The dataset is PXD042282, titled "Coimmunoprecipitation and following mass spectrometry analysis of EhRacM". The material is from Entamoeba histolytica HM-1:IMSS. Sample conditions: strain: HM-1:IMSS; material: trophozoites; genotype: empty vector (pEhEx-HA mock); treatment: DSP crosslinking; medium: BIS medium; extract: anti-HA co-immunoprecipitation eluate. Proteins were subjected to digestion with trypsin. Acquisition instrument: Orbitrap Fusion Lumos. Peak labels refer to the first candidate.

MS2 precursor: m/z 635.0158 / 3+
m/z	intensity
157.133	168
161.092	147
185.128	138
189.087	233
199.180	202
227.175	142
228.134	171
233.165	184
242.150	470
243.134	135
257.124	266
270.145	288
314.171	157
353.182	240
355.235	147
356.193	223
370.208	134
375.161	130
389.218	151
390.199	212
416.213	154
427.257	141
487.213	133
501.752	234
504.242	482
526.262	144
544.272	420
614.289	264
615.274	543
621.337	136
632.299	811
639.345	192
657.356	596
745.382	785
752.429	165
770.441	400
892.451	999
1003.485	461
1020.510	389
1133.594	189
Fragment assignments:
- 390.199: y3 +NEK
- 504.242: y4 +N
- 632.299: y5 +Q
- 745.382: y6 +I
- 892.451: y7 +F
- 1020.510: y8 +Q
- 1133.594: y9 +I
- 189.087: b2 +ST
- 416.213: b4 +VQ
- 544.272: b5 +Q
- 657.356: b6 +I
- 770.441: b7 +L
- 487.213: y4-17
- 614.289: y5-18
- 615.274: y5-17
- 1003.485: y8-17
- 501.752: y8-18^2+
- 270.145: b3-18
- 526.262: b5-18
- 639.345: b6-18
- 752.429: b7-18
- 161.092: a2
- 199.180: int IL-28
- 227.175: int IL
- 228.134: int VQ
- 242.150: int QI
- 257.124: int QQ
- 355.235: int QIL
- 356.193: int VQQ
- 370.208: int QQI
- 389.218: int IQF
Interpretation: STVQQILIQFIQNNEK
Est. probability: 99%
Close rivals: none in contention
Modifications: none
Calculated monoisotopic mass: 1902.0211 Da
Error: +2.4 ppm
Cleavages seen: 11 of 15
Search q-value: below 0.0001
Protein: ubiquitinyl hydrolase 1 (EHI_045440, C4LTF7)
Protein's organism: Entamoeba histolytica
Observed mass: 1902.026 Da